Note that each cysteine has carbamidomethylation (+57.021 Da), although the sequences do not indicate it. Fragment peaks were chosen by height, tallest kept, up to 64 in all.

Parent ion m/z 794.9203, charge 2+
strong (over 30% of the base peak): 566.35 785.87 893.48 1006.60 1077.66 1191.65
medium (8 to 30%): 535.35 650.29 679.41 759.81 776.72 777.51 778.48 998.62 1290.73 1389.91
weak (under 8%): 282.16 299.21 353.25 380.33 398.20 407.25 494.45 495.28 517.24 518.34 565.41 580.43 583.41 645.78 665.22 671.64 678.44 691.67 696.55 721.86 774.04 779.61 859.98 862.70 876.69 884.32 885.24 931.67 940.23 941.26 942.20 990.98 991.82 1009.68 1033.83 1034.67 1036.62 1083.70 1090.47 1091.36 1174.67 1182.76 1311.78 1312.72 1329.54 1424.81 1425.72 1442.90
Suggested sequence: QAVVNAIDQDQFIK - confident
Formula: C70H113N19O23
Calculated monoisotopic mass: 1587.8257 Da
Precursor mass error: +0.2 ppm
Matched intensity: 73%
Backbone bonds with an ion: 10 of 13
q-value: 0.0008
Source protein: RGD-containing lipoprotein (rlp, A0A0H3KA58)
Residues: 542-555
Observed mass: 1587.826 Da
Stretches of unproven order: Q1-A2, F12-K14
Marked peaks: 407.25: y3+ +FIK, 535.35: y4+ +Q, 650.29: y5+ +D, 778.48: y6+ +Q, 893.48: y7+ +D, 1006.60: y8+ +I, 1077.66: y9+ +A, 1191.65: y10+ +N, 1290.73: y11+ +V, 1389.91: y12+ +V, 299.21: b3+ +QAV, 398.20: b4+ +V, 583.41: b6+ +NA, 696.55: b7+ +I, 1182.76: b11+, 518.34: y4-NH3+, 1174.67: y10-NH3+, 282.16: b3-NH3+, 380.33: b4-H2O+, 494.45: b5-H2O+, 495.28: b5-NH3+, 565.41: b6-H2O+, 566.35: b6-NH3+, 678.44: b7-H2O+, 679.41: b7-NH3+, 1036.62: b10-H2O+, 1311.78: b12-H2O+, 1312.72: b12-NH3+, 1424.81: b13-H2O+, 1425.72: b13-NH3+, 785.87: prec-H2O++, 779.61: y6+ M+1

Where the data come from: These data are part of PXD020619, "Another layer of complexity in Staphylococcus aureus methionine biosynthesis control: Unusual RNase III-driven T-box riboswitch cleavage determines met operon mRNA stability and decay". The sample was prepared from Staphylococcus aureus subsp. aureus str. Newman. Digestion of the proteins employed trypsin. Fragment masses are of low resolution, good to about 0.5 m/z.